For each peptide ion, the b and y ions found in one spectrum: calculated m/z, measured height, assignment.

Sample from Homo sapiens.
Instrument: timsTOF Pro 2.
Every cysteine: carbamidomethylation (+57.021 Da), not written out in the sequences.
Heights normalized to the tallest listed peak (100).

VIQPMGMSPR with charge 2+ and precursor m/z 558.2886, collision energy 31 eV
213.16	25	b2
272.17	17	y2
341.22	8	b3
359.20	23	y3
438.27	8	b4
490.24	13	y4
547.27	45	y5
678.31	42	y6
775.36	100	y7
903.42	27	y8
1016.50	8	y9

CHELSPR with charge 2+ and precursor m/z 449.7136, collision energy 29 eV
272.17	71	y2
298.10	100	b2
359.20	56	y3
427.14	61	b3
472.29	72	y4
540.22	18	b4
601.33	93	y5
738.39	39	y6

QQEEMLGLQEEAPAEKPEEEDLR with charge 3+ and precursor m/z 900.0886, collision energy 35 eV
257.12	25	b2
288.20	40	y2
444.21	28	y7²⁺
508.26	27	y8²⁺
515.21	12	b4
532.27	41	y4
646.25	10	b5
656.82	100	y11²⁺
692.34	49	y12²⁺
756.86	25	y13²⁺
759.33	9	b6
790.36	50	y6
816.36	43	b7
821.38	32	y14²⁺
885.41	52	y15²⁺
887.41	9	y7
929.44	38	b8
941.96	34	y16²⁺
970.47	41	y17²⁺
1015.51	27	y8
1027.01	23	y18²⁺
1092.53	44	y19²⁺
1157.05	23	y20²⁺
1221.57	40	y21²⁺

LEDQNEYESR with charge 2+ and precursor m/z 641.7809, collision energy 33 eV
391.19	42	y3
486.22	65	b4
554.26	76	y4
683.30	100	y5
797.34	85	y6
925.40	38	y7
1169.47	56	y9

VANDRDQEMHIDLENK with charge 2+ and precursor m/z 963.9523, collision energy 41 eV
261.16	100	y2
503.28	59	y4
618.31	26	y5
731.39	21	y6
1424.62	10	b12

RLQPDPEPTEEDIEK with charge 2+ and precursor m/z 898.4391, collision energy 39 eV
389.24	61	y3
504.27	71	y4
610.33	39	b5
836.43	95	b7
1034.53	100	b9

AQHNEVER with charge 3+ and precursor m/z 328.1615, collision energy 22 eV
304.16	30	y2
337.16	29	b3
392.19	100	y6²⁺
532.27	17	y4
646.32	29	y5

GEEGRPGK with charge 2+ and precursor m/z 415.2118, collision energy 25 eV
204.13	26	y2
301.19	43	y3
316.11	20	b3
457.29	26	y4
514.31	83	y5
529.24	22	b5
626.29	8	b6
643.35	100	y6
683.31	8	b7